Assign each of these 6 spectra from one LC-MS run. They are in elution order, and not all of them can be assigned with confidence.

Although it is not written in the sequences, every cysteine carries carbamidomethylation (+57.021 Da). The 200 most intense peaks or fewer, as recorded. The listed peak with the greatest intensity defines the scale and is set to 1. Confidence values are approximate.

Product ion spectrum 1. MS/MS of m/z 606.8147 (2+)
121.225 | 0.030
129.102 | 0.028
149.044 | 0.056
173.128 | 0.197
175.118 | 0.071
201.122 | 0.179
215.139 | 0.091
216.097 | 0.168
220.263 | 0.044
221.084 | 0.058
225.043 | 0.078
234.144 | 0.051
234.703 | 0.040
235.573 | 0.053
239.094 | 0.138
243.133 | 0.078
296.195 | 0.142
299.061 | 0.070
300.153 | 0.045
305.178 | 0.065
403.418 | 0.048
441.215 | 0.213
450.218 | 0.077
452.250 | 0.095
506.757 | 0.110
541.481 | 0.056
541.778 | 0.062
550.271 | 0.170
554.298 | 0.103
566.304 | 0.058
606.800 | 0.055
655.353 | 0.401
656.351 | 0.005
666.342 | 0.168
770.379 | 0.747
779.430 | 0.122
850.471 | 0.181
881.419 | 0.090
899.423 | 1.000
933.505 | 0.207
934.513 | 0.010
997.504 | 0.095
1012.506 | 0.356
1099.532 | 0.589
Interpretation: LSLEDTLHER, probability 99%
Monoisotopic mass: 1211.6146 Da
Cleavages seen: 8 of 9
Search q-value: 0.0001
Organism: Staphylococcus aureus
Measured neutral mass: 1211.615 Da
Fragment matches:
173.128 → a2
175.118 → y1
201.122 → b2
215.139 → internal TL
243.133 → internal LE
296.195 → b3-H2O
441.215 → y3
450.218 → y7++
506.757 → y8++
550.271 → y9++
554.298 → y4
655.353 → y5
656.351 → y5 isotope
770.379 → y6
881.419 → y7-H2O
899.423 → y7
1012.506 → y8
1099.532 → y9

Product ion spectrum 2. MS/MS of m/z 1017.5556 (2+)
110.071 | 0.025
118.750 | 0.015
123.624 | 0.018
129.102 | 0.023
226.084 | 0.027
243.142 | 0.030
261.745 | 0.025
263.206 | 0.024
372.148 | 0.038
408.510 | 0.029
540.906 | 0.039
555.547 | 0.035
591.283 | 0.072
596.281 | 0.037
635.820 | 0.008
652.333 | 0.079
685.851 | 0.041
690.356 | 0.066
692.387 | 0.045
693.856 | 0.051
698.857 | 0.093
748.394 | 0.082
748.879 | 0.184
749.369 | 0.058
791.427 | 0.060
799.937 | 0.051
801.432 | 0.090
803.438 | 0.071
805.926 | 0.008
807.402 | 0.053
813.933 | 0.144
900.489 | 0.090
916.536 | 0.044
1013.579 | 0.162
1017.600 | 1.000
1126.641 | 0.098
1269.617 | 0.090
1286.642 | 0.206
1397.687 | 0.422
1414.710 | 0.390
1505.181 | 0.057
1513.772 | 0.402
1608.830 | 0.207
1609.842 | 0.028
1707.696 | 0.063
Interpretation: QDQNKPLPVEHQVLIIY, probability 35%
Measured neutral mass: 2033.097 Da
Fragment matches:
110.071 → Imm-H
226.084 → b2-H2O
372.148 → b3
591.283 → internal PVEHQ
596.281 → b5-H2O
690.356 → internal PVEHQV
698.857 → b12-H2O++
748.394 → b13-H2O++
748.879 → b13-NH3++
807.402 → b7-NH3
813.933 → b14++
1269.617 → b11-NH3
1286.642 → b11
1397.687 → b12-NH3
1414.710 → b12
1513.772 → b13
1608.830 → b14-H2O
1609.842 → b14-H2O isotope

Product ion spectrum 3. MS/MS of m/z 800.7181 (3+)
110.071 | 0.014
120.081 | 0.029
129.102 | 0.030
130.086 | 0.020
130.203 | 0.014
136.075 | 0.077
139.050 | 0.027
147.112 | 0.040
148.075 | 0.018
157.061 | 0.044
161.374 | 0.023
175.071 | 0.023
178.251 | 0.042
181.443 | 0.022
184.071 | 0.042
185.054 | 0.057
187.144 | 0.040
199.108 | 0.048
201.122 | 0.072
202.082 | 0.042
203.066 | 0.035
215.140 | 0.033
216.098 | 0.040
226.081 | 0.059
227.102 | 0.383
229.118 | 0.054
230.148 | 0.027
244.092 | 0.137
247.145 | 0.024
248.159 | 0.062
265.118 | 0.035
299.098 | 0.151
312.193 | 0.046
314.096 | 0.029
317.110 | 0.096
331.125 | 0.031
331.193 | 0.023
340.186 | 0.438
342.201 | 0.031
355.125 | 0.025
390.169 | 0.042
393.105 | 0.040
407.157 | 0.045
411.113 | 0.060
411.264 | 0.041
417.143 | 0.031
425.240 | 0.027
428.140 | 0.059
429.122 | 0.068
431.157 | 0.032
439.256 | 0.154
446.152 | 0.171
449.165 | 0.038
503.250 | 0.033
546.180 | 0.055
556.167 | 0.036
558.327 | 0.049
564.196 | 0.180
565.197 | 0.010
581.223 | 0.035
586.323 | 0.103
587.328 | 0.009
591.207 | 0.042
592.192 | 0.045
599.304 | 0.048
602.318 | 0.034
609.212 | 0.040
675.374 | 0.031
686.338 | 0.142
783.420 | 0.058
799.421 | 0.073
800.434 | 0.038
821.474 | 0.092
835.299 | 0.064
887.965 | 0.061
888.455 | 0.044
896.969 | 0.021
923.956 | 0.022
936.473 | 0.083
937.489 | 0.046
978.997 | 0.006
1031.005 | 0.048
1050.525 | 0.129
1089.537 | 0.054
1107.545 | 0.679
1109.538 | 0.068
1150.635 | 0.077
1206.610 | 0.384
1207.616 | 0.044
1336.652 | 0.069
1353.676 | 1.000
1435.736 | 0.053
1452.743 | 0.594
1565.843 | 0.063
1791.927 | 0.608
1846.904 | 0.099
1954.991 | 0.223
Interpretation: NSN(deam)EYPEIVFVGNHLSSTYTK, probability 95% or N(deam)SNEYPEIVFVGNHLSSTYTK, probability 5%
The doubt is over which residue is modified.
Monoisotopic mass: 2399.1281 Da
Cleavages seen: 15 of 20
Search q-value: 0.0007
Organism: Staphylococcus aureus
Measured neutral mass: 2399.132 Da
Fragment matches (first sequence):
110.071 → Imm-H
120.081 → Imm-F
129.102 → y1-H2O
130.086 → y1-NH3
136.075 → Imm-Y
147.112 → y1
157.061 → internal SS-H2O
175.071 → internal SS
184.071 → b2-H2O
185.054 → b2-NH3
199.108 → internal PE-CO
201.122 → internal LS
202.082 → b2
203.066 → internal SN(deam)
227.102 → internal PE
230.148 → y2-H2O
247.145 → internal VF
248.159 → y2
265.118 → internal TY
299.098 → b3-H2O
317.110 → b3
340.186 → internal PEI
342.201 → internal EIV
390.169 → internal EYP
428.140 → b4-H2O
429.122 → b4-NH3
439.256 → internal PEIV
446.152 → b4
503.250 → internal YPEI
581.223 → a5
586.323 → internal PEIVF
587.328 → internal PEIVF isotope
591.207 → b5-H2O
592.192 → b5-NH3
599.304 → y5
609.212 → b5
686.338 → y6
783.420 → y14++
835.299 → b7
887.965 → y16-NH3++
936.473 → y8
1050.525 → y9
1089.537 → y10-H2O
1107.545 → y10
1206.610 → y11
1207.616 → y11 isotope
1336.652 → y12-NH3
1353.676 → y12
1435.736 → y13-NH3
1452.743 → y13
1565.843 → y14
1791.927 → y16
1954.991 → y17

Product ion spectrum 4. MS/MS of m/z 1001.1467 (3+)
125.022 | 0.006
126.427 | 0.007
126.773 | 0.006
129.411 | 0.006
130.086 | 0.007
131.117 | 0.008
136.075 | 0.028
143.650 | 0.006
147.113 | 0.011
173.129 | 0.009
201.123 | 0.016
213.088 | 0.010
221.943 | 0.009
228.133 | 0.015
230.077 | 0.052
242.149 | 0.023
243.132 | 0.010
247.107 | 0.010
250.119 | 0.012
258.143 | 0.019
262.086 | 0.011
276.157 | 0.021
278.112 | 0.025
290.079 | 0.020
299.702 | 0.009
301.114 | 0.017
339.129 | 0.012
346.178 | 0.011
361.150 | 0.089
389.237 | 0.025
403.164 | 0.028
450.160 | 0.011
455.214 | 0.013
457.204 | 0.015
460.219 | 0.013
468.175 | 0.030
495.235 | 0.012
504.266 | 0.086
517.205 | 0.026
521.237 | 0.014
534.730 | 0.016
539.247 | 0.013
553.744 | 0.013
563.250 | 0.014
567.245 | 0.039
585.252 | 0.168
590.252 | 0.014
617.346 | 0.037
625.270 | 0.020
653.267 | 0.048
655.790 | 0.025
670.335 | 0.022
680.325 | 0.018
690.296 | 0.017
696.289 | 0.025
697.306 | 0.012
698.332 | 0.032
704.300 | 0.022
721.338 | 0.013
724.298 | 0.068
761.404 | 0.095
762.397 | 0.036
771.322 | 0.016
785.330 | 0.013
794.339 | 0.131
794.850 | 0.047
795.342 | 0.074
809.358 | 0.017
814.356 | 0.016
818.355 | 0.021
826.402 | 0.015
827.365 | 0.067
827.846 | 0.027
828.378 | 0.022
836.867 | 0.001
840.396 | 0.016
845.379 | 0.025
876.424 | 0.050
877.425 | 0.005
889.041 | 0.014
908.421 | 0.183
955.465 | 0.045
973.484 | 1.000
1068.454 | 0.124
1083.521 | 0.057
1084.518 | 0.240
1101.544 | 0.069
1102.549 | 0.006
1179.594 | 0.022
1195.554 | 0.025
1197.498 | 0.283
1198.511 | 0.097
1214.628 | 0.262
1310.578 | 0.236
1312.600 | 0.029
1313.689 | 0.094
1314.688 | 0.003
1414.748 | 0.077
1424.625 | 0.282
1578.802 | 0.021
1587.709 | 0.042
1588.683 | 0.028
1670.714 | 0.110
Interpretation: N(deam)NAGTGHAALCELNYTVLQPDGSIDIEK, probability 80% or NN(deam)AGTGHAALCELNYTVLQPDGSIDIEK, probability 15%
The doubt is over which residue is modified.
Organism: Staphylococcus aureus
Measured neutral mass: 3000.418 Da
Fragment matches (first sequence):
130.086 → y1-NH3
136.075 → Imm-Y
147.113 → y1
173.129 → internal TV-CO
201.123 → internal TV
213.088 → internal PD
228.133 → internal LN
230.077 → b2
242.149 → internal LQ
243.132 → internal EL
250.119 → internal NY-CO
258.143 → y2-H2O
262.086 → internal CE-CO
276.157 → y2
278.112 → internal NY
290.079 → internal CE
301.114 → b3
389.237 → y3
403.164 → internal LCE
504.266 → y4
517.205 → internal CELN
534.730 → b11++
585.252 → internal PDGSID
590.252 → b12-H2O++
617.346 → y5
625.270 → a7
653.267 → b7
655.790 → b13++
704.300 → b14-NH3++
724.298 → b8
761.404 → y7
785.330 → b15-H2O++
794.339 → b15++
876.424 → y8
877.425 → y8 isotope
908.421 → b10
955.465 → y9-H2O
973.484 → y9
1068.454 → b11
1083.521 → y10-H2O
1084.518 → y10-NH3
1101.544 → y10
1102.549 → y10 isotope
1197.498 → b12
1198.511 → b12 isotope
1214.628 → y11
1310.578 → b13
1313.689 → y12
1314.688 → y12 isotope
1414.748 → y13
1424.625 → b14
1670.714 → b16-H2O

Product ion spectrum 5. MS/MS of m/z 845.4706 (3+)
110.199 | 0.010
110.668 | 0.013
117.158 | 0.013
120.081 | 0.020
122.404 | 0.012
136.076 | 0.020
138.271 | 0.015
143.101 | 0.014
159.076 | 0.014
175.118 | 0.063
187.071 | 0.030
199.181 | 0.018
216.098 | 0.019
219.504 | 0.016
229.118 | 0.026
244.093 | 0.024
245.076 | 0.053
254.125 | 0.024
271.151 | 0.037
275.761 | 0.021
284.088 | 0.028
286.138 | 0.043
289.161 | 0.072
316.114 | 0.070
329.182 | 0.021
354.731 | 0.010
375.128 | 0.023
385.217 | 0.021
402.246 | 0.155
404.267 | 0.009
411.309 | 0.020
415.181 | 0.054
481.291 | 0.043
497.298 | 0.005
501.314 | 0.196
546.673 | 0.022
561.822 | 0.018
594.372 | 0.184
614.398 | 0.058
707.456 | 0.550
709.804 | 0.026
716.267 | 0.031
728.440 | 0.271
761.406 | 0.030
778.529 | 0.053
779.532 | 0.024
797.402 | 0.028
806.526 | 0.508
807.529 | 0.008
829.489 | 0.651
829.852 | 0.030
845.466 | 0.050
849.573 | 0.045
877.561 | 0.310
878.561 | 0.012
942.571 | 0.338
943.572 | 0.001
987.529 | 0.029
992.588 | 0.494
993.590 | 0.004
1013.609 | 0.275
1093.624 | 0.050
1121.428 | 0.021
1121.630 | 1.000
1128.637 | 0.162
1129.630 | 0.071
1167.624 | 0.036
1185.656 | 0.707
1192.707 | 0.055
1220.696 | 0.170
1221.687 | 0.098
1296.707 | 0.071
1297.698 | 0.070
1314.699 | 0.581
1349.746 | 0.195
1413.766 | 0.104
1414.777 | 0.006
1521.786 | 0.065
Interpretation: NRPILIVADEVEGDALTNIVLNR, probability 99%
Monoisotopic mass: 2533.3864 Da
Cleavages seen: 20 of 22
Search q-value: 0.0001
Measured neutral mass: 2533.390 Da
Fragment matches:
159.076 → internal AD-CO
175.118 → y1
187.071 → internal AD
216.098 → internal TN
229.118 → internal EV
244.093 → internal GDA
245.076 → internal DE
254.125 → b2-NH3
271.151 → b2
286.138 → internal VAD
289.161 → y2
316.114 → internal ADE
329.182 → internal LTN
385.217 → y3-NH3
402.246 → y3
415.181 → internal VADE
481.291 → b4
501.314 → y4
594.372 → b5
614.398 → y5
707.456 → b6
728.440 → y6
761.406 → b14++
778.529 → a7
779.532 → a7 isotope
806.526 → b7
807.529 → b7 isotope
829.489 → y7
845.466 → precursor+++
877.561 → b8
878.561 → b8 isotope
942.571 → y8
943.572 → y8 isotope
992.588 → b9
993.590 → b9 isotope
1013.609 → y9
1121.630 → b10
1128.637 → y10
1129.630 → y10 isotope
1185.656 → y11
1192.707 → a11
1220.696 → b11
1314.699 → y12
1349.746 → b12
1413.766 → y13
1414.777 → y13 isotope
1521.786 → b14

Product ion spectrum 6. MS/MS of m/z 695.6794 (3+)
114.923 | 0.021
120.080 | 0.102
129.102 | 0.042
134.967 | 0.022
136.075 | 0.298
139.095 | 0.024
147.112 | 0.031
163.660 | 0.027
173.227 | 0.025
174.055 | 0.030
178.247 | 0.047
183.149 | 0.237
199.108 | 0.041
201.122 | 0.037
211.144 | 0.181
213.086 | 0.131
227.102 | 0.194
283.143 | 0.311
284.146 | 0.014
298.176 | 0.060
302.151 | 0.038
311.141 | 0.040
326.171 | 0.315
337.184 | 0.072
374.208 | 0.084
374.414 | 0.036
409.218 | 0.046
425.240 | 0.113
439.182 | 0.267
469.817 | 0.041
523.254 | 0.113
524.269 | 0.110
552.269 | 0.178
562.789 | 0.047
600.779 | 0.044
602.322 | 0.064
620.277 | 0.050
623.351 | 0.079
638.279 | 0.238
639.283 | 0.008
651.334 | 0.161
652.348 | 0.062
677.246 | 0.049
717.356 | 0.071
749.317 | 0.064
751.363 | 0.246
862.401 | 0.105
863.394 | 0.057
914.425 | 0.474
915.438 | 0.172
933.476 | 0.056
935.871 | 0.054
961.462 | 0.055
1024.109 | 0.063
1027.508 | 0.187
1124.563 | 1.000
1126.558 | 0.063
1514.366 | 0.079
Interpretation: YFPEPDIVPLYIDDAW(kyn)K, probability 90%
Monoisotopic mass: 2084.0143 Da
Cleavages seen: 11 of 16
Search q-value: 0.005
Organism: Staphylococcus aureus
Measured neutral mass: 2084.016 Da
Fragment matches:
120.080 → Imm-F
129.102 → y1-H2O
136.075 → Imm-Y
147.112 → y1
183.149 → internal PL-CO
199.108 → internal PE-CO
211.144 → internal PL
213.086 → internal PD
227.102 → internal PE
283.143 → a2
284.146 → a2 isotope
311.141 → b2
326.171 → internal PDI
337.184 → y2
374.208 → internal PLY
425.240 → internal PDIV
439.182 → internal PEPD
523.254 → y4
552.269 → internal PEPDI
562.789 → y9++
602.322 → internal PLYID
620.277 → y5-H2O
638.279 → y5
639.283 → y5 isotope
651.334 → internal PEPDIV
717.356 → y12-H2O++
749.317 → b6
751.363 → y6
862.401 → b7
914.425 → y7
933.476 → a8
961.462 → b8
1027.508 → y8
1124.563 → y9

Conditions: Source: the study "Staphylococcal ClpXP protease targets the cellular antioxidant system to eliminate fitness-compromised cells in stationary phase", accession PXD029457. Taxonomy: Staphylococcus aureus. The study asks how Staphylococcus aureus maintains population fitness in stationary phase after growth with excess glucose, proposing that acetate-induced protein damage triggers ClpXP-dependent cell death by degrading antioxidant capacity. Proteomes of a clpP mutant and wild type were compared in stationary phase, with three biological replicates per group. Peptides were produced with trypsin as the protease. The data come from Orbitrap Fusion Lumos.